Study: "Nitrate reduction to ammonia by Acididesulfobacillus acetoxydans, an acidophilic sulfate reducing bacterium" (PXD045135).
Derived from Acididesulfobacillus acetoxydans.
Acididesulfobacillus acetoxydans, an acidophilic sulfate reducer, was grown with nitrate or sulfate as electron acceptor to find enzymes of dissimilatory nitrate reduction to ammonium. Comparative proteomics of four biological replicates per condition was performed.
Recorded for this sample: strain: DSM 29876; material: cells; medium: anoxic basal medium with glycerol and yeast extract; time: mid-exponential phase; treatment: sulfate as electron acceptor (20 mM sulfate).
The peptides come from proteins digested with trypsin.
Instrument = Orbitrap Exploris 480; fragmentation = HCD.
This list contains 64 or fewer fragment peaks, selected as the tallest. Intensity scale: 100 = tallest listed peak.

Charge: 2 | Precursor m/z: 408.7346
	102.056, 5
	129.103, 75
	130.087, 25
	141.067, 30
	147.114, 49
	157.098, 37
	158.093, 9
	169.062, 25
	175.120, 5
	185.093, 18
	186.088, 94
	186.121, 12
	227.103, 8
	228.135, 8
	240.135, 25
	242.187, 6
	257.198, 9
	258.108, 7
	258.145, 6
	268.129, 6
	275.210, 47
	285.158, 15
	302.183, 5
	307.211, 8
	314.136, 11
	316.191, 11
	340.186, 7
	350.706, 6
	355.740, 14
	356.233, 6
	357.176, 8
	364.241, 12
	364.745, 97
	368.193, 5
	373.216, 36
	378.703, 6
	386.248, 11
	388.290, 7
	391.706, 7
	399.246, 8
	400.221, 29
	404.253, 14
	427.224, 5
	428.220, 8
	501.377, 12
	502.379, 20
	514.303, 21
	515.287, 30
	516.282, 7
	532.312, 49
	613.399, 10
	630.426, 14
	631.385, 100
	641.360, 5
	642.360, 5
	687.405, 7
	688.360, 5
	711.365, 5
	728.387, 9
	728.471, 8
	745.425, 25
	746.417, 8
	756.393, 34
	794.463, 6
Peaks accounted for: 147.114 y1 +K; 275.210 y2 +K; 404.253 y3 +E; 532.312 y4 +Q; 631.385 y5 +V; 316.191 y5²⁺; 745.425 y6 +N; 373.216 y6²⁺; 186.088 b2 +AN; 285.158 b3 +V; 129.103 y1-H2O; 130.087 y1-NH3; 257.198 y2-H2O; 514.303 y4-H2O; 515.287 y4-NH3; 258.145 y4-NH3²⁺; 169.062 b2-NH3; 268.129 b3-NH3; 158.093 a2; 400.221 precursor-NH3²⁺; 228.135 VQ internal; 258.108 QE internal; 357.176 VQE internal; 102.056 imm. E
Putative peptide: ANVQEKK
Match confidence: 99%
Modified residues: none
Elemental formula: C34H61N11O12
Intensity explained: 57%
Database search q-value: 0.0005
Taxon: Acididesulfobacillus acetoxydans
Observed mass: 815.455 Da
Cleavage: one end was not made by the enzyme
Order not shown by the fragments: none